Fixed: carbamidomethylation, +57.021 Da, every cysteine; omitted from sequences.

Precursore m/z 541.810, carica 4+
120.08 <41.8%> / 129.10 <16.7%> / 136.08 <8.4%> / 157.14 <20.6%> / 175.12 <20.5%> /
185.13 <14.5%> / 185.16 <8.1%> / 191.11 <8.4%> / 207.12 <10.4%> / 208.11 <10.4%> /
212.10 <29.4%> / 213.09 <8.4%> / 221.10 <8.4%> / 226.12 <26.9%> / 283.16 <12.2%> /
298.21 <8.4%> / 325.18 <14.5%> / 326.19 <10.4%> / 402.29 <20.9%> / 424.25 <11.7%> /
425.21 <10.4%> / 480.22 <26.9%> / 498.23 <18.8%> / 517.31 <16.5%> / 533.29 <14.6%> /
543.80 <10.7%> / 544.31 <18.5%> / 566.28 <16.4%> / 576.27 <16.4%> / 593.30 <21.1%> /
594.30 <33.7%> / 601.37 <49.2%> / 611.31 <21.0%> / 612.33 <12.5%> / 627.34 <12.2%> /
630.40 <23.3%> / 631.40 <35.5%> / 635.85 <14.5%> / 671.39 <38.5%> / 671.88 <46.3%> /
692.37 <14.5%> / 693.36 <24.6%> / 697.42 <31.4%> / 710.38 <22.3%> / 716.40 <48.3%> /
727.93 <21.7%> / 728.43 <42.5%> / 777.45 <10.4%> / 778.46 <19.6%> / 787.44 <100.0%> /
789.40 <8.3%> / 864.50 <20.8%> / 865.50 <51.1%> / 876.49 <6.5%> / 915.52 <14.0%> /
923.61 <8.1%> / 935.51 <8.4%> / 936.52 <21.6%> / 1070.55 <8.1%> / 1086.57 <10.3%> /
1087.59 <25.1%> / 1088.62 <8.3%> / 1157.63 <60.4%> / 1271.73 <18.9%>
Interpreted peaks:
- 175.12: y1+
- 601.37: y5+
- 716.40: y6+
- 787.44: y7+
- 915.52: y8+
- 543.80: y10++
- 1157.63: y11+
- 635.85: y12++
- 424.25: y12+++
- 671.39: y13++
- 727.93: y14++
- 777.45: y15++
- 498.23: b5+
- 611.31: b6+
- 710.38: b7+
- 627.34: y12-NH3++
- 480.22: b5-H2O+
- 593.30: b6-H2O+
- 692.37: b7-H2O+
- 693.36: b7-NH3+
- 876.49: b9-H2O+
- 865.50: b18-H2O++
- 185.13: int IA
- 298.21: int IAL
- 325.18: int PNI
- 671.88: y13++ iso1
Putative IDs:
1) QASPNIVIALAGNKADLANKR | 99%
Formula: C93H162N30O29 | Monoisotopic mass: 2163.2124 Da | Intensity explained: 51% | Bonds covered: 12 of 20

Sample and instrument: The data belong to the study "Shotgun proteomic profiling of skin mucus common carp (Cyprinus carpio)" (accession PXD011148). Derived from Cyprinus carpio. The sample: material: skin mucus; treatment: Ichthyophthirius multifiliis exposure by cohabitation; time: 1 day post-exposure; group: exposed 1 day. The digest was prepared with trypsin. The instrument used was TripleTOF 5600.